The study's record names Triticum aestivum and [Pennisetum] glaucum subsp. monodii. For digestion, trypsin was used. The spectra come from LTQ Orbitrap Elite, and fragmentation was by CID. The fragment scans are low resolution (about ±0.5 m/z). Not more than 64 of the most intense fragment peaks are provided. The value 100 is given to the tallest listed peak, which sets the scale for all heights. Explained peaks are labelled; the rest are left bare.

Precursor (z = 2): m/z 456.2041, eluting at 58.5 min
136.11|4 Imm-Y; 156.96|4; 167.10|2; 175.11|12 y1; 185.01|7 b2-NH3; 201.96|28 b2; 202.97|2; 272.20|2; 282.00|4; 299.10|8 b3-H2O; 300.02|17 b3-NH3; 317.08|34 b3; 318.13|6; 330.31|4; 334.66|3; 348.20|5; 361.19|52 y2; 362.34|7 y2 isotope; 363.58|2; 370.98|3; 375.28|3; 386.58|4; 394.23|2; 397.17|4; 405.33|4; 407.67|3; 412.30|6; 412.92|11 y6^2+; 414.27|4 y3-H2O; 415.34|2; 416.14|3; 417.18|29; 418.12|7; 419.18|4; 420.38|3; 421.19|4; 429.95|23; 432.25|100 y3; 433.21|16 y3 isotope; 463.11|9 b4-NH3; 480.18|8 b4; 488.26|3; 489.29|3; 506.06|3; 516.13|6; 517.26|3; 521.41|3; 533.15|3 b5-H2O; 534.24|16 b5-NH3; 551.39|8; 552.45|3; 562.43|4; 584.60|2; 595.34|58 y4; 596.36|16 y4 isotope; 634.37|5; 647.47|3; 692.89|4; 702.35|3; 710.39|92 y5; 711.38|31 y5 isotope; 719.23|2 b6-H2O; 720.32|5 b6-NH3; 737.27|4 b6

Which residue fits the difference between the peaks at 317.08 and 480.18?
Gap of 163.10 observed, consistent with residue mass 163.06 for tyrosine (Y).

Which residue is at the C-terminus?
Arginine, symbol R.

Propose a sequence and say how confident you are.
SNDYAWR (confidence 99%)